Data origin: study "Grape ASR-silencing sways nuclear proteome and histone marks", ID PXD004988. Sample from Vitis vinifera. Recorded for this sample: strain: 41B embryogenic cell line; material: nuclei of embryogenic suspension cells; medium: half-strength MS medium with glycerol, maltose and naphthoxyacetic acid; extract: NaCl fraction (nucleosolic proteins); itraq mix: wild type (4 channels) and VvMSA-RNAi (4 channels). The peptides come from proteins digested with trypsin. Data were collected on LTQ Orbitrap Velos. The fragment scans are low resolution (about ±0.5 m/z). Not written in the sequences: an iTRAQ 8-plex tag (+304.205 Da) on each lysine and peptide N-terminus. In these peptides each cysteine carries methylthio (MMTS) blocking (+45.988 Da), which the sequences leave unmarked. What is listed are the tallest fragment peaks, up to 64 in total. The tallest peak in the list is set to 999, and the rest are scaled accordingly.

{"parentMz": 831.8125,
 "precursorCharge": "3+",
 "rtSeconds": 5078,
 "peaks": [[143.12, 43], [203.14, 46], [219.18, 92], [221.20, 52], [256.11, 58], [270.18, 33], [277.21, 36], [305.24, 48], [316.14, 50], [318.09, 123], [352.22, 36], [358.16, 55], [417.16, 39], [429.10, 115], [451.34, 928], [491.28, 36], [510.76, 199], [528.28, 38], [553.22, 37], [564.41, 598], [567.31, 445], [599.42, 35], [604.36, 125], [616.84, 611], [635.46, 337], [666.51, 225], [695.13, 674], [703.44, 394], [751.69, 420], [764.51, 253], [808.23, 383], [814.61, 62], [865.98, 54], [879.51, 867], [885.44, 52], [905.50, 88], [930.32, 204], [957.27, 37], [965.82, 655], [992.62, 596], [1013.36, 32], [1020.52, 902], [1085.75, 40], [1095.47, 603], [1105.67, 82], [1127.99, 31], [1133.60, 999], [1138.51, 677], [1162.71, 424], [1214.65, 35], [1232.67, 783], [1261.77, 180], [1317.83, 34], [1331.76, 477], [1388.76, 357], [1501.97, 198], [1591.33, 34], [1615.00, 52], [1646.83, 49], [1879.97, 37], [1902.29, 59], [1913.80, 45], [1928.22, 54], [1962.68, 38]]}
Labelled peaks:
* 451.34 = y1
* 564.41 = y2
* 635.46 = y3
* 318.09 = y3^2
* 764.51 = y4
* 879.51 = y5
* 992.62 = y6
* 1105.67 = y7
* 1162.71 = y8
* 1261.77 = y9
* 491.28 = b2
* 604.36 = b3
* 703.44 = b4
* 352.22 = b4^2
* 905.50 = b6
* 1020.52 = b7
* 510.76 = b7^2
* 1133.60 = b8
* 567.31 = b8^2
* 1232.67 = b9
* 616.84 = b9^2
* 1331.76 = b10
* 666.51 = b10^2
* 1388.76 = b11
* 695.13 = b11^2
* 1501.97 = b12
* 751.69 = b12^2
* 1615.00 = b13
* 808.23 = b13^2
* 865.98 = b14^2
* 930.32 = b15^2
* 965.82 = b16^2
* 1214.65 = b9-18
Leading candidate: GELVSDDLVVGIIDEAIK
Probability: 99%
Mods: only the fixed ones; Molecular formula: C97[13C]14H189N25[15N]2O36; Theoretical neutral mass: 2492.4199 Da; Intensity explained: 83%; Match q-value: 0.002; Measured neutral mass: 2492.416 Da; Order not fixed by the main ion series: G1-E2, S5-D6